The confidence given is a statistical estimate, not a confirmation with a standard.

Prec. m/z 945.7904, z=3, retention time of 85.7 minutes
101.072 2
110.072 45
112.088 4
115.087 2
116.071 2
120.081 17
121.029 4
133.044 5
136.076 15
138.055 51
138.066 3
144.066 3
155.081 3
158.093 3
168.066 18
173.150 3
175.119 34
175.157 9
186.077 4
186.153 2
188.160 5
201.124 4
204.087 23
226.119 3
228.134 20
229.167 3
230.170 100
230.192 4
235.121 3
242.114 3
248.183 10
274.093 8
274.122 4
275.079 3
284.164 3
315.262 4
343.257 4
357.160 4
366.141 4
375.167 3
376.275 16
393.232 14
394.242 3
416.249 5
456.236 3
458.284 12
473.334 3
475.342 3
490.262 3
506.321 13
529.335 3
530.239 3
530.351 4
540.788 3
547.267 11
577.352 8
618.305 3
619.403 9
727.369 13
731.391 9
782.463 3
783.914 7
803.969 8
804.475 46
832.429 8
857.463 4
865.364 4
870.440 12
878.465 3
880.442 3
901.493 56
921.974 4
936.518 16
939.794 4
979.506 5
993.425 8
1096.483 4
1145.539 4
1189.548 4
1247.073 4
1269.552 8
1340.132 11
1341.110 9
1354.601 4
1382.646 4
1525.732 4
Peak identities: 101.072 [imm. Q], 112.088 [imm. R-NH3], 120.081 [imm. F], 133.044 [imm. C(cam)], 158.093 [y(1)-NH3], 175.119 [y(1)], 226.119 [int(APG)], 230.170 [cleaved tag], 242.114 [int(PGS)], 315.262 [a(1)], 343.257 [b(1)], 458.284 [b(2)], 530.239 [y(5)-NH3], 547.267 [y(5)], 618.305 [y(6)], 727.369 [b(8)^2], 783.914 [b(9)^2], 857.463 [b(10)^2], 865.364 [y(8)], 870.440 [y(13)^2], 921.974 [b(11)^2], 939.794 [precursor-H2O^3], 993.425 [y(9)], 1096.483 [b(7)], 1189.548 [y(18)^2], 1247.073 [y(19)^2], 1269.552 [y(11)], 1382.646 [y(12)]
Candidate: (+229.16)-IN(+0.98)SC(+57.02)EFDK(+229.16)IFEQSC(+57.02)APGSMR, 0.99
Modifications: a TMT 6/10/11-plex tag on the N-terminus, deamidation on N2, carbamidomethylation on C4, a TMT 6/10/11-plex tag on K8 and carbamidomethylation on C14
Chemical formula: C115[13C]8H193N29[15N]2O39S3
Mass error: +1.8 ppm
Share of listed intensity explained: 35%
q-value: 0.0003
Organism: Felis catus
Observed mass: 2834.349 Da

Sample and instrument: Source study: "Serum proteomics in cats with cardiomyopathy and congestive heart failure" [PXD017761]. In terms of species, the sample is from Felis catus. Sample conditions: material: serum. Enzymatic digestion was performed using trypsin. Instrument for these spectra: Q Exactive.